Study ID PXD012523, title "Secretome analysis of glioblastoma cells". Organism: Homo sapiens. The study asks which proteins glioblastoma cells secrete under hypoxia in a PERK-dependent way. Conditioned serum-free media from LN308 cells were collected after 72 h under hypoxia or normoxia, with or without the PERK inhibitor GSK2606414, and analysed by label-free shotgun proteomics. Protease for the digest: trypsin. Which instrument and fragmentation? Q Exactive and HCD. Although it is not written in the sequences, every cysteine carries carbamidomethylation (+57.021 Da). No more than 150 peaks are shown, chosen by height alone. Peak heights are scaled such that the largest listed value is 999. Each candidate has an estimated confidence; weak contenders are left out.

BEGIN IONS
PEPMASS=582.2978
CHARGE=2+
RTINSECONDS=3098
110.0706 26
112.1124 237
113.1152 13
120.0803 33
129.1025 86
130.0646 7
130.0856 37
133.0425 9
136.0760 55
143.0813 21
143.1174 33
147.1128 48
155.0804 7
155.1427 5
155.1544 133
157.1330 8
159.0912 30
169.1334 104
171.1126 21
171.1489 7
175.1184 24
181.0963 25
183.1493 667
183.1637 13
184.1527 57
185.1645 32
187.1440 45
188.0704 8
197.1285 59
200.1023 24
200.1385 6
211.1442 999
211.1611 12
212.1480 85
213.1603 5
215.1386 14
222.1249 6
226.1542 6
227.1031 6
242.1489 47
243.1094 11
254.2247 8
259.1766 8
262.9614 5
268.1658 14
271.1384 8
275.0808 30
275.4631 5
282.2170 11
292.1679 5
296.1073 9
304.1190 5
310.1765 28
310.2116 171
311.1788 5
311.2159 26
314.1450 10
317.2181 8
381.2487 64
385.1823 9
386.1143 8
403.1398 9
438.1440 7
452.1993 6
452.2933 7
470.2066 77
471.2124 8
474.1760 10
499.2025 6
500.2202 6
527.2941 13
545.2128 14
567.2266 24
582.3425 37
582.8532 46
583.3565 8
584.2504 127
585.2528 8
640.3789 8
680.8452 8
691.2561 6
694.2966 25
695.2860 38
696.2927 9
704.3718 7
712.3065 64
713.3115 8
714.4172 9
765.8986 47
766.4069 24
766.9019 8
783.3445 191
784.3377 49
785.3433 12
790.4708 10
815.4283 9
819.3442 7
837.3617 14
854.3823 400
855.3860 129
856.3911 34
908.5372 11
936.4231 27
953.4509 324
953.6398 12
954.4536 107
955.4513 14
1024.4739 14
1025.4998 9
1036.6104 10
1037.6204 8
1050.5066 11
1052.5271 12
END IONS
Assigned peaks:
y(1) +K	147.1128
y(2) +Y	310.1765
y(3) +C	470.2066
y(4) +N	584.2504
y(5) +Q	712.3065
y(6) +A	783.3445
y(7) +A	854.3823
y(8) +V	953.4509
b(2) +[+26.0157]-IA	211.1442
b(3) +V	310.2116
b(4) +A	381.2487
y(1)-H2O	129.1025
y(1)-NH3	130.0856
y(2)-H2O	292.1679
y(3)-H2O	452.1993
y(4)-NH3	567.2266
y(5)-NH3	695.2860
y(7)-NH3	837.3617
y(8)-NH3	936.4231
a(1)	112.1124
a(2)	183.1493
a(3)	282.2170
int(AA)	143.0813
int(AV-CO)	143.1174
int(AV)	171.1126
int(AQ)	200.1023
int(AVA)	242.1489
int(QN)	243.1094
int(AAQ)	271.1384
int(NC)	275.0808
int(AQN)	314.1450
int(AAQN)	385.1823
int(QNC)	403.1398
int(NCY)	438.1440
int(AQNC)	474.1760
imm. C(cam)	133.0425
imm. Y	136.0760
a(1) 13C	113.1152
a(2) 13C	184.1527
b(2) 13C	212.1480
y(2) 13C	311.1788
b(3) 13C	311.2159
y(3) 13C	471.2124
y(4) 13C	585.2528
y(5)-NH3 13C	696.2927
y(5) 13C	713.3115
y(7) 13C	855.3860
y(7) 13C2	856.3911
y(8) 13C	954.4536
y(8) 13C2	955.4513
Match: [+26.0157]-IAVAAQNCYK (0.80); alternatively anything else (0.20)
Observed mass: 1162.581 Da